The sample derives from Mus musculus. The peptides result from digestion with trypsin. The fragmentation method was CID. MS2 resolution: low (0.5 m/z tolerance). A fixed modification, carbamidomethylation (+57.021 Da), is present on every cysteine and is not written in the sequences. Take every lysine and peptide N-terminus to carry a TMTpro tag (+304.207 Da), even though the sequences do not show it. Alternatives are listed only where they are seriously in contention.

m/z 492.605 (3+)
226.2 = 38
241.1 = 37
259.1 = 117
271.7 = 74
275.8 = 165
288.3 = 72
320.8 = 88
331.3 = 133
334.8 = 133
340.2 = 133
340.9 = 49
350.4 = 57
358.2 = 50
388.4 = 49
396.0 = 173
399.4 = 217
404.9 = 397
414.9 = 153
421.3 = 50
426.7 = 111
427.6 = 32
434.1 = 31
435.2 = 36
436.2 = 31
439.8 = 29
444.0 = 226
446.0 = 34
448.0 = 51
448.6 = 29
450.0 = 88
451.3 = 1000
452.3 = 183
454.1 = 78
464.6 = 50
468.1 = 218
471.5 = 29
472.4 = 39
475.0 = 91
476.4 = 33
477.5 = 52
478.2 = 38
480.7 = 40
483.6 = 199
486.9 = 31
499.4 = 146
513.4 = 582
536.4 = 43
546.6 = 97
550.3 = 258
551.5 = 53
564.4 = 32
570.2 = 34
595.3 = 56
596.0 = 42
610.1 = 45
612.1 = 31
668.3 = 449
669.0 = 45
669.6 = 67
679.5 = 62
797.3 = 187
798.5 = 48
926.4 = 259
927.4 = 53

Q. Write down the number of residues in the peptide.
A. 7 amino acid residues.

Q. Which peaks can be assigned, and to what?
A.
mz,ion
451.3,y1 +K
550.3,y2 +V
275.8,y2²⁺
679.5,y3 +E
340.2,y3²⁺
404.9,y4²⁺ +E
668.3,b3 +S[Phospho]PV
334.8,b3²⁺
797.3,b4 +E
399.4,b4²⁺
926.4,b5 +E
513.4,b6²⁺ +V
414.9,b5-H3PO4²⁺
452.3,y1 M+1
551.5,y2 M+1
798.5,b4 M+1

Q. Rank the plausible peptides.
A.
1) S[Phospho]PVEEVK [85%]

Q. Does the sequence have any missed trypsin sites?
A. No.

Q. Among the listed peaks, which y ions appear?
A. y1, y2, y3 and y4.

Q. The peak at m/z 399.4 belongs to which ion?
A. m/z 399.4, ion b4²⁺, the first 4 residues (SPVE), charge 2+.

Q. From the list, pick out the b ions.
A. b3, b4, b5 and b6.